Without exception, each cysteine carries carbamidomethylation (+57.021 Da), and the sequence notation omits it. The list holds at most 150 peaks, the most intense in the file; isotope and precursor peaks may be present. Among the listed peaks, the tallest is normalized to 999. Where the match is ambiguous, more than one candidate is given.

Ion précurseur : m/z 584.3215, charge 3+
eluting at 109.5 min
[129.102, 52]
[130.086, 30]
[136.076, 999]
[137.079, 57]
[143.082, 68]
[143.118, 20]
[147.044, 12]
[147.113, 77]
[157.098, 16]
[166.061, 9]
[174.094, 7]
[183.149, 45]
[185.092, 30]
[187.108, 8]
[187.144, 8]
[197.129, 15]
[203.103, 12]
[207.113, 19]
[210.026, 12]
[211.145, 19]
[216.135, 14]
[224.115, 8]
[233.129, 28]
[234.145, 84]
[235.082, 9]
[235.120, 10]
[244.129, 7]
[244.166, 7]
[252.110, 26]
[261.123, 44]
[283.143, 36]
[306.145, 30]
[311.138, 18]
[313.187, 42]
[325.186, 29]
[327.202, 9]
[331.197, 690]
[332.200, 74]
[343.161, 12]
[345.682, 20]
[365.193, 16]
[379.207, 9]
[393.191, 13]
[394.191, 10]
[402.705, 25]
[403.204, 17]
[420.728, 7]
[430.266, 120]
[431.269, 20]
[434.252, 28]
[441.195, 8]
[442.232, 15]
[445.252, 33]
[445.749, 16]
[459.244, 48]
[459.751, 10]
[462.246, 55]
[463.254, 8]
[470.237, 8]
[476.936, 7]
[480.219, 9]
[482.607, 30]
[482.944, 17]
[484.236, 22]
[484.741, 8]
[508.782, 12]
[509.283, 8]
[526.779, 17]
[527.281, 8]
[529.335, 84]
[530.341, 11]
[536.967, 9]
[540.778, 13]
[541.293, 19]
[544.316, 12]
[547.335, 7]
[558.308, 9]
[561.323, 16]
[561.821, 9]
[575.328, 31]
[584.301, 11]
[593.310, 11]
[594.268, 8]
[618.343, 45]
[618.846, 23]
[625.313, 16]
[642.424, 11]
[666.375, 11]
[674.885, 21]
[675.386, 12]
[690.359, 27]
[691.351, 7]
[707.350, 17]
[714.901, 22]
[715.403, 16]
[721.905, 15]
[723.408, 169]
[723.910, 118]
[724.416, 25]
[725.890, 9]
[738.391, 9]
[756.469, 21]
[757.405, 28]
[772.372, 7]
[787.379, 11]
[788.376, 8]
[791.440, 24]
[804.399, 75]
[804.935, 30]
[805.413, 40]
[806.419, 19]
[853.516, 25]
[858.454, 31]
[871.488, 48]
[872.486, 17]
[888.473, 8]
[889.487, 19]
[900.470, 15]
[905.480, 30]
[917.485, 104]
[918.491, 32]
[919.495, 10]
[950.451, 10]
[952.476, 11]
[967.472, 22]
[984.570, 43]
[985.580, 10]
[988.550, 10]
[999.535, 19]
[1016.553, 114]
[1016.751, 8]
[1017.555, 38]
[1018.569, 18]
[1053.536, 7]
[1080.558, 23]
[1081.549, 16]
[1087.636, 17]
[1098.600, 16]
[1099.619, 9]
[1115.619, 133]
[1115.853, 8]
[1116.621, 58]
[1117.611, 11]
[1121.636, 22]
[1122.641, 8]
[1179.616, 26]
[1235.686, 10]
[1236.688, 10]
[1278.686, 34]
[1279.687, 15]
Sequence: AAYPINHIDNIVVPSK
Match confidence: very strong, 99%
Modified residues: none | Chemical formula: C80H127N21O23 | Monoisotopic mass: 1749.9414 Da | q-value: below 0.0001 | Observed mass: 1749.943 Da | Order not shown by the fragments: none
Assigned peaks: {"129.10": "y1-H2O", "130.09": "y1-NH3", "136.08": "Y immonium", "137.08": "Y immonium M+1", "143.08": "b2", "147.11": "y1", "157.10": "y3-H2O++", "183.15": "int. PI-CO", "185.09": "int. PS", "197.13": "int. VP", "211.15": "int. PI", "216.14": "y2-H2O", "224.12": "int. NH-CO", "233.13": "int. YP-CO", "234.15": "y2", "252.11": "int. NH", "261.12": "int. YP", "306.15": "b3", "313.19": "y3-H2O", "325.19": "int. PIN", "327.20": "int. NIV", "331.20": "y3", "332.20": "y3 M+1", "343.16": "int. IDN", "365.19": "int. INH", "430.27": "y4", "431.27": "y4 M+1", "442.23": "int. DNIV", "462.25": "int. PINH", "480.22": "int. NHID", "482.61": "y13+++", "482.94": "y13+++ M+1", "529.34": "y5", "530.34": "y5 M+1", "536.97": "y14+++", "561.32": "y10++", "561.82": "y10++ M+1", "575.33": "int. PINHI", "618.34": "y11++", "618.85": "y11++ M+1", "642.42": "y6", "666.38": "y12-NH3++", "674.89": "y12++", "675.39": "y12++ M+1", "690.36": "int. PINHID", "714.90": "y13-NH3++", "715.40": "y13-NH3++ M+1", "723.41": "y13++", "723.91": "y13++ M+1", "724.42": "y13++ M+2", "756.47": "y7", "804.94": "y14++", "871.49": "y8", "872.49": "y8 M+1", "984.57": "y9", "985.58": "y9 M+1", "1121.64": "y10", "1122.64": "y10 M+1", "1235.69": "y11", "1236.69": "y11 M+1"}

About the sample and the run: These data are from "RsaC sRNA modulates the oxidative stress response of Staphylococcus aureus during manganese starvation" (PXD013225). Sample: Staphylococcus aureus. Experimental condition: material: cytoplasmic proteins; method: label-free nanoLC-MS/MS. Digested with trypsin.